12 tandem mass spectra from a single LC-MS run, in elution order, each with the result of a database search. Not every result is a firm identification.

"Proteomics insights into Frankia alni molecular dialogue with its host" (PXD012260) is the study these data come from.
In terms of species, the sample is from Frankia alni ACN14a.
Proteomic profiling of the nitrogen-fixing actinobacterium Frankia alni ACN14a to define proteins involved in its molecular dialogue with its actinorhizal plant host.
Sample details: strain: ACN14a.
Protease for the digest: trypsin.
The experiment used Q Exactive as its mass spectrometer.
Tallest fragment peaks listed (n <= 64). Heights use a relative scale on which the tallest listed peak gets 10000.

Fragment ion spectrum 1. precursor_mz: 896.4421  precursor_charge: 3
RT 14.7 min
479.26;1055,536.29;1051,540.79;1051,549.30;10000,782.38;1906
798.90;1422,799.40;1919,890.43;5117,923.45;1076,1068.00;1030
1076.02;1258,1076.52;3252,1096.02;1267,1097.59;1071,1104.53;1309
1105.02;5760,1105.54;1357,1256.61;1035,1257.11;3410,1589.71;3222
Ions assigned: y_9^2+ (549.30); parent-NH3^3+ (890.43); b_25^2+ 13C (1257.11); y_21^2+ 13C (1076.52); b_17 (1589.71); y_15^2+ 13C (799.40); y_23^3+ (782.38); y_15^2+ (798.90); y_22^2+ (1104.53); y_22-NH3^2+ (1096.02); y_21^2+ (1076.02); y_9 (1097.59); b_4 (479.26); b_5 (536.29); y_9-NH3^2+ (540.79); b_25^2+ (1256.61)
Candidate: IVEHGPTSPGDNGAAADPNREQAARR as its M+1 isotope
Match confidence: 60%

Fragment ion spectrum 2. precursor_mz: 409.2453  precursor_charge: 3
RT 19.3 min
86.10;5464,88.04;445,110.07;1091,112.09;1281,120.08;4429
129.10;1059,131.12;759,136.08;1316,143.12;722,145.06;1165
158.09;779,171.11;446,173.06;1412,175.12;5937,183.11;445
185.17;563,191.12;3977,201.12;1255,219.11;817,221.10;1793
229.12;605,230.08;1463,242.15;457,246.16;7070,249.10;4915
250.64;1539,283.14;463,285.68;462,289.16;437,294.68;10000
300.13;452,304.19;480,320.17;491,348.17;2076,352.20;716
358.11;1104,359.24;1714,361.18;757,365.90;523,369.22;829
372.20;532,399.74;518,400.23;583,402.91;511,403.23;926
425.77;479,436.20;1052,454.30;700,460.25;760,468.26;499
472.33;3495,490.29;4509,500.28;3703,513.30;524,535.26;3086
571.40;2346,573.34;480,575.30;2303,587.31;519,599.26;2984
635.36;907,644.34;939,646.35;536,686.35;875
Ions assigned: y_2 (246.16); y_1 (175.12); immonium L/I (86.10); b_8^2+ (490.29); immonium R-NH3 (112.09); parent-NH3^3+ (403.23); b_5-NH3 (635.36); y_1-NH3 (158.09); y_4 (460.25); y_3 (361.18); y_9^3+ (365.90); parent-H2O^3+ (402.91); y_5 (573.34); immonium D (88.04)
Candidate: ERRPLLVDAR as its M+1 isotope
Match confidence: 99%

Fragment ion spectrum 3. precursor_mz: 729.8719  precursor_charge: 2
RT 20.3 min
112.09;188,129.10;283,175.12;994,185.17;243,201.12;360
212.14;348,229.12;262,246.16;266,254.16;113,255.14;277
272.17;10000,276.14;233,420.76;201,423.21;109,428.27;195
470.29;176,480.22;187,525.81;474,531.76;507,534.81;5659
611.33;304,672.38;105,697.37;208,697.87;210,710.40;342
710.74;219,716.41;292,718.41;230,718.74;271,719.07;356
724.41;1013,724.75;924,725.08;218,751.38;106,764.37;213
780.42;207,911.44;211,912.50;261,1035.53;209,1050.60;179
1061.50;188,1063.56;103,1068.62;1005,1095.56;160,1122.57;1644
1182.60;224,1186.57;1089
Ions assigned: y_2 (272.17); b_11-CH4SO (1122.57); b_11 (1186.57); y_1 (175.12); b_2-CH4SO (212.14); y_2-NH3 (255.14); b_2 (276.14); y_11 (1182.60); parent-CH4SO^2+ 13C (697.87); y_10 (1035.53); parent-CH4SO^2+ (697.37); b_7-CH4SO (780.42); immonium R-NH3 (112.09); b_3 (423.21); y_7 (751.38)
Candidate: M(+15.99)KFGVQHGIGDPR as its M+1 isotope
Match confidence: 99%

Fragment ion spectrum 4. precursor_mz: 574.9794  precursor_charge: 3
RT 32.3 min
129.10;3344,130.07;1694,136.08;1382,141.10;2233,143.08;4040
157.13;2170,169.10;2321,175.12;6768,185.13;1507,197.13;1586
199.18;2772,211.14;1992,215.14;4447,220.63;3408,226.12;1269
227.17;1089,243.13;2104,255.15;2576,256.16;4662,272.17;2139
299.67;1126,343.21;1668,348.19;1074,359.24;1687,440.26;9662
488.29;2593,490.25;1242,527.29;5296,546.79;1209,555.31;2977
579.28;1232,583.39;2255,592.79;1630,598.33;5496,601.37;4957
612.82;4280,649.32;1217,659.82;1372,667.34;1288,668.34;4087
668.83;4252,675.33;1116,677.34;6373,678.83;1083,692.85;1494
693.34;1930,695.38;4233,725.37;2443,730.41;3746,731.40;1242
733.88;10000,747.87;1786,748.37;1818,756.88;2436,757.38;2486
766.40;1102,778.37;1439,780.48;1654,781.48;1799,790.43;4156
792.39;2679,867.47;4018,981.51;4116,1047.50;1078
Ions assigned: y_12^2+ (733.88); y_1 (175.12); y_11^2+ (677.34); y_5 (601.37); b_3 (256.16); int(LE-CO) (215.14); y_10^2+ (612.82); y_11-NH3^2+ (668.83); y_13^2+ (790.43); y_8 (981.51); y_11-H2O^2+ (668.34); b_2 (143.08); y_7 (867.47); y_6 (730.41); y_9^2+ (555.31); int(LL-CO) (199.18); y_4 (488.29); y_12-NH3^2+ (725.37); int(AL-CO) (157.13); int(LE) (243.13); y_3 (359.24); int(AL) (185.13); y_9-NH3^2+ (546.79); int(LL) (227.17)
Candidate: AALLEDKNHEIELAR as its M+1 isotope
Match confidence: 99%

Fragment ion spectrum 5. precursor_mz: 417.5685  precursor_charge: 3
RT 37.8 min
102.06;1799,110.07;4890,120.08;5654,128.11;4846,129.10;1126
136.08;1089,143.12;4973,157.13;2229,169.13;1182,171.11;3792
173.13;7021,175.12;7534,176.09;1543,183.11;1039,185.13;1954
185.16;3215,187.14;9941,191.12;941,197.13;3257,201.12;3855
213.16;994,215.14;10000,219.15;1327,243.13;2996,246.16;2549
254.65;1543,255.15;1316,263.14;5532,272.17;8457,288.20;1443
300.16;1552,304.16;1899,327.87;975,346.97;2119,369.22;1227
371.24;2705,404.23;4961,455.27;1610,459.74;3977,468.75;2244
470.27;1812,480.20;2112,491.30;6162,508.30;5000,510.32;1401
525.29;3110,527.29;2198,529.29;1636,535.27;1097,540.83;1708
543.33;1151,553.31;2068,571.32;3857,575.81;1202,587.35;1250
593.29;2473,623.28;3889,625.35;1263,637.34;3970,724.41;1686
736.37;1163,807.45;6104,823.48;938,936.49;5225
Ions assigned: y_2 (272.17); y_1 (175.12); a_2 (173.13); y_7 (807.45); y_8 (936.49); y_4 (508.30); y_7^2+ (404.23); immonium H (110.07); y_8-H2O^2+ (459.74); y_5 (637.34); b_2 (201.12); y_9^2+ (525.29); y_3 (371.24); y_8^2+ (468.75); immonium E (102.06); b_10-H2O^2+ (529.29); int(LEG) (300.16); y_4^2+ (254.65); y_2-NH3 (255.15); parent^2+ (625.35); y_10^2+ (575.81); b_2-H2O (183.11)
Candidate: VTLEGLEHVPR as its M+1 isotope
Match confidence: 99%

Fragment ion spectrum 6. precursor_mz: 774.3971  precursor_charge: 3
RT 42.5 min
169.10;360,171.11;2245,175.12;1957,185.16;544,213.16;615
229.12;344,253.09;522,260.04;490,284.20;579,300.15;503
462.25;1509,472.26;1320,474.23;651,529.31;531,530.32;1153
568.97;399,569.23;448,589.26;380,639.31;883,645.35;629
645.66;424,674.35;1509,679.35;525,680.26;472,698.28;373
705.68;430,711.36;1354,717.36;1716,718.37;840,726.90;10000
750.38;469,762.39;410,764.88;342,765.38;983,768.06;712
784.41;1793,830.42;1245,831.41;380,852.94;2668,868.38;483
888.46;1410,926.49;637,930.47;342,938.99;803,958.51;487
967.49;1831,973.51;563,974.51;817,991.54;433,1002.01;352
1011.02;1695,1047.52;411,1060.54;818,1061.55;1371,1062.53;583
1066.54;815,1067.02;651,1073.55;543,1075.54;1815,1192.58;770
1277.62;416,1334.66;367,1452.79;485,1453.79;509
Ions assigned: y_12^2+ (726.90); y_14^2+ (852.94); b_2 (171.11); y_1 (175.12); y_17^2+ (967.49); y_19^2+ (1075.54); y_13^2+ (784.41); y_19^3+ (717.36); y_18^2+ (1011.02); y_3 (462.25); y_18^3+ (674.35); y_15^2+ (888.46); y_7^2+ (472.26); y_16^2+ (938.99); parent-H2O^3+ (768.06); y_19-NH3^2+ (1067.02); y_7-NH3 (926.49); int(VL) (213.16); int(AVL) (284.20); int(VL-CO) (185.16); int(HD) (253.09); y_12 13C (1453.79); b_3 (300.15); y_12 (1452.79); b_9 (868.38); y_20^3+ (750.38); int(PA) (169.10); y_18-H2O^2+ (1002.01); int(VE) (229.12); y_16-NH3^2+ (930.47)
Candidate: AVESGTAHDPAVLEPLRDTWR as its M+1 isotope
Match confidence: 99%

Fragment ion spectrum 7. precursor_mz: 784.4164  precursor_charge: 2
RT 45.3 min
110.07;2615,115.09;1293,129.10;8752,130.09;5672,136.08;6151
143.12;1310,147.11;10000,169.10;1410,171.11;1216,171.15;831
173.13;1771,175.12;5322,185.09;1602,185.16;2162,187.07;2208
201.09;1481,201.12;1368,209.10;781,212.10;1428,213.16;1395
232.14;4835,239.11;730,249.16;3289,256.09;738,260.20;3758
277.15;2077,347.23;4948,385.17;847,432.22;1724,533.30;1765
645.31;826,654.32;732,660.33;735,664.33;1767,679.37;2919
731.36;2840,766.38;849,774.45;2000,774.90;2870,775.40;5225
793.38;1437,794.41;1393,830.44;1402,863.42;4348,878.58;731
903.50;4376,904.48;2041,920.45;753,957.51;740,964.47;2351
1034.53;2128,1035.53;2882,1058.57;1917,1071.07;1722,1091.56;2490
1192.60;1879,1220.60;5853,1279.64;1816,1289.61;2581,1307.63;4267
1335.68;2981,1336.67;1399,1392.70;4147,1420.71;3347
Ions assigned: y_1 (147.11); y_1-H2O (129.10); immonium Y (136.08); b_10 (1220.60); y_1-NH3 (130.09); parent-NH3^2+ (775.40); y_3 (347.23); b_7 (903.50); b_11 (1307.63); y_2 (260.20); b_12 (1420.71); a_2 (249.16); b_8 13C (1035.53); parent-H2O^2+ (774.90); b_11-H2O (1289.61); b_9 (1091.56); int(GE) (187.07); int(LV-CO) (185.16); b_8 (1034.53); b_2 (277.15); b_6 (774.45); a_10 (1192.60); a_11 (1279.64); int(SL-CO) (173.13); y_6 (664.33); y_5 (533.30); y_7 (793.38); int(LV) (213.16); int(SL) (201.12); b_11-H2O^2+ (645.31); b_11^2+ (654.32)
Candidate: YLVRLEEMGESLK as its M+1 isotope
Match confidence: 99%

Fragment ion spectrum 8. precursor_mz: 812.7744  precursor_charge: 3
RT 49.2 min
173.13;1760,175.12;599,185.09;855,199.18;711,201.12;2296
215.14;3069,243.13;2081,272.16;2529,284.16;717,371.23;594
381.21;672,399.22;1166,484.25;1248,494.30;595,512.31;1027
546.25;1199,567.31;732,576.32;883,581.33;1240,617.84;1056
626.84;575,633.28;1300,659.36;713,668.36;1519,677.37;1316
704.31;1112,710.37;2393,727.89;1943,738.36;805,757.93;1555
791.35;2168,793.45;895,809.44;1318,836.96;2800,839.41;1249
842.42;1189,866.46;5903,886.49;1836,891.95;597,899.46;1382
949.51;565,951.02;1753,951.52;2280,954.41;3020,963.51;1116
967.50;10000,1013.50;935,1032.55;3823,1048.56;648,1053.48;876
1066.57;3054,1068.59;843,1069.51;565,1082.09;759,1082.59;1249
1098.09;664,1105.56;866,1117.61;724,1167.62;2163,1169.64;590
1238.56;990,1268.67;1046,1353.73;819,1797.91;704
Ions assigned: y_20^2+ (1032.55); y_17^2+ (836.96); b_3 (272.16); b_2 (201.12); y_19^2+ 13C (951.52); y_18^2+ (886.49); a_2 (173.13); y_19^2+ (951.02); y_15^2+ (757.93); y_21^2+ 13C (1082.59); y_16^2+ (793.45); y_21^2+ (1082.09); y_22^2+ (1117.61); y_1 (175.12); b_4 (371.23)
Candidate: SLAVYEVSAGGPAGRPYTVATVIR as its M+2 isotope
Match confidence: 90%

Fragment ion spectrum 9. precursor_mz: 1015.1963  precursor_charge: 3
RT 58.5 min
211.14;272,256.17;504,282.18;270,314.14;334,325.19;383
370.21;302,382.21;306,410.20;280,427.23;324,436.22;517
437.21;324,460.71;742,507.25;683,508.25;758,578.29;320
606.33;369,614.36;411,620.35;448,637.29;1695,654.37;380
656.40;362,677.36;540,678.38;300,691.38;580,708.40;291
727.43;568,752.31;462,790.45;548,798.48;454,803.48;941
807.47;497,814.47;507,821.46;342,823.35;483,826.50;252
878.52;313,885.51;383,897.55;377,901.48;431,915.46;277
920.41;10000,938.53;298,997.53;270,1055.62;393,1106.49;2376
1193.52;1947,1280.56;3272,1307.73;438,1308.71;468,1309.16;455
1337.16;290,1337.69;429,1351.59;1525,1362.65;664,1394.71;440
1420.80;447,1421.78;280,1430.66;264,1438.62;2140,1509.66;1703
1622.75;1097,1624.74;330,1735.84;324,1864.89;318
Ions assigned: y_8 (920.41); y_11 (1280.56); y_9 (1106.49); y_13 (1438.62); y_10 (1193.52); y_14 (1509.66); y_5 (637.29); y_12 (1351.59); y_15 (1622.75); y_4 (508.25); y_8^2+ (460.71); b_6-NH3 (507.25); b_8-NH3 (691.38); b_9-NH3 (790.45); b_3 (256.17); b_9 (807.47); y_7 (823.35); y_6 (752.31); b_7-NH3 (620.35); b_15 (1420.80); b_14 (1307.73); b_14^2+ (654.37); y_16 (1735.84); b_5 (427.23); y_3 (437.21); y_17 (1864.89); int(NGPL) (382.21); b_4 (370.21); b_8 (708.40); b_5-NH3 (410.20); int(PL) (211.14); int(PLA) (282.18)
Candidate: IAANGPLAVAATKEILASASSWPADEAFDR as its M+1 isotope
Match confidence: 99%

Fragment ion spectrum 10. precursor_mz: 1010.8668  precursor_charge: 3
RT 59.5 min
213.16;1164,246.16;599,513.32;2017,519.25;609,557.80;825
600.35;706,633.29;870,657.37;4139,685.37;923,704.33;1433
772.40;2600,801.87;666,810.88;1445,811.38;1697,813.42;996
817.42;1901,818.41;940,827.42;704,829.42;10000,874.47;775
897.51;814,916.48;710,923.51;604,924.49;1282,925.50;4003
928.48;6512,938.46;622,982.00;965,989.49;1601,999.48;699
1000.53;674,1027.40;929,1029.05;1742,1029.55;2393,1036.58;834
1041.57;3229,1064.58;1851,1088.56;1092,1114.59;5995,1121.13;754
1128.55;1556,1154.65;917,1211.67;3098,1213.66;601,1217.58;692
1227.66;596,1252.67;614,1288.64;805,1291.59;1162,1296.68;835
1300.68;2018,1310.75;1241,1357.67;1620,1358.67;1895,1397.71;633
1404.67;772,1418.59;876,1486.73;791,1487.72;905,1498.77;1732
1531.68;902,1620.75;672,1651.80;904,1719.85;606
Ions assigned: y_9 (829.42); y_10 (928.48); y_7 (657.37); y_11 (1041.57); y_13 (1211.67); y_8 (772.40); y_5 (513.32); b_14^2+ 13C (811.38); b_14^2+ (810.88); y_14 (1310.75); int(LV) (213.16); b_11 (1291.59); b_7 (813.42); b_6 (685.37); y_12 (1154.65); b_13-H2O (1487.72); b_12 (1404.67); y_6 (600.35); b_9 (999.48); b_14 (1620.75); b_14-H2O^2+ (801.87); b_17^2+ (938.46); y_2 (246.16)
Candidate: LTRENAQGEEYLTDVVGLLVGDGSPVAAR as its M+1 isotope
Match confidence: 90%

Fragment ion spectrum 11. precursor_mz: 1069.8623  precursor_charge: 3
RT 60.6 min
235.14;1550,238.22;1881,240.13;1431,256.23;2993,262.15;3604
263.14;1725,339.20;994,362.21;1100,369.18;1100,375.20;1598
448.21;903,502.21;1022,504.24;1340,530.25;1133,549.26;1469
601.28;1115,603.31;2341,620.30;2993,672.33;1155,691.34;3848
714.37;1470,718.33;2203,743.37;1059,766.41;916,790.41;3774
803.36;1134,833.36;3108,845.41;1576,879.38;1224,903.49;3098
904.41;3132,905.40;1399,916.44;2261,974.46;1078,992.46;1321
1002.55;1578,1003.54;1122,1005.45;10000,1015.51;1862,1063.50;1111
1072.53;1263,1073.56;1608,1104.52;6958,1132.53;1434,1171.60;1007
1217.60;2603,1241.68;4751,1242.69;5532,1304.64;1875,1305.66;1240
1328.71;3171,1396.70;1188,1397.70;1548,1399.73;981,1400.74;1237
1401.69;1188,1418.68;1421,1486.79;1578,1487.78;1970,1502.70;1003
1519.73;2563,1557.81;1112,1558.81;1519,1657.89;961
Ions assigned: y_9 (1005.45); y_10 (1104.52); y_8 (904.41); y_7 (833.36); y_11 (1217.60); y_14 (1519.73); y_5 (603.31); b_9 (916.44); y_6 (718.33); y_12 (1304.64); b_10 (1015.51); y_3 (375.20); b_8 (845.41); b_7 (714.37); y_13 (1418.68); y_4 (504.24); b_11 (1072.53); b_5 (530.25); b_12 (1171.60); y_14-NH3 (1502.70)
Candidate: VLDSDLAMAVGVVADMVTNSLVTADDVEAER as its M+2 isotope
Match confidence: 98%

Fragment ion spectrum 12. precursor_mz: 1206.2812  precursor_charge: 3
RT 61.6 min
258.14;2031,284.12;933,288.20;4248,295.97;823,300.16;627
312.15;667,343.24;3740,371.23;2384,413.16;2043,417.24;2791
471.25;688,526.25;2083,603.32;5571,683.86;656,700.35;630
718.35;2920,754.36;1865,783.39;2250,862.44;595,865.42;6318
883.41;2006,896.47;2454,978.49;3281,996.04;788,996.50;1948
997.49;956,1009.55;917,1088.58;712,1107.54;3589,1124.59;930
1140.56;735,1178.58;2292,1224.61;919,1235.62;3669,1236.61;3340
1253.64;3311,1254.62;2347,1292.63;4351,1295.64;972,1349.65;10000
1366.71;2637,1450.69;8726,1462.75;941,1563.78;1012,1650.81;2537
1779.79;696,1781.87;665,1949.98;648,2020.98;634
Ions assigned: y_12 (1349.65); y_13 (1450.69); y_6 (865.42); y_4 (603.32); y_11 (1292.63); y_2 (288.20); a_4 (343.24); y_10 (1235.62); y_8 (1107.54); b_12 (1253.64); y_7 (978.49); y_5 (718.35); y_3 (417.24); b_13 (1366.71); y_15 (1650.81); b_9 (896.47); b_4 (371.23); y_9 (1178.58); b_8 (783.39); int(PADEI) (526.25); int(PADE) (413.16); b_3 (258.14); y_14 (1563.78); int(PAD) (284.12); b_11 (1124.59); b_10 (1009.55); int(DEIL) (471.25); y_18 (1949.98); y_19 (2020.98); y_5-H2O (700.35); int(IDA) (300.16)
Candidate: ISGLPADEILDELIDAGLESLTGGGAEIFDWEIR as its M+2 isotope
Match confidence: 99%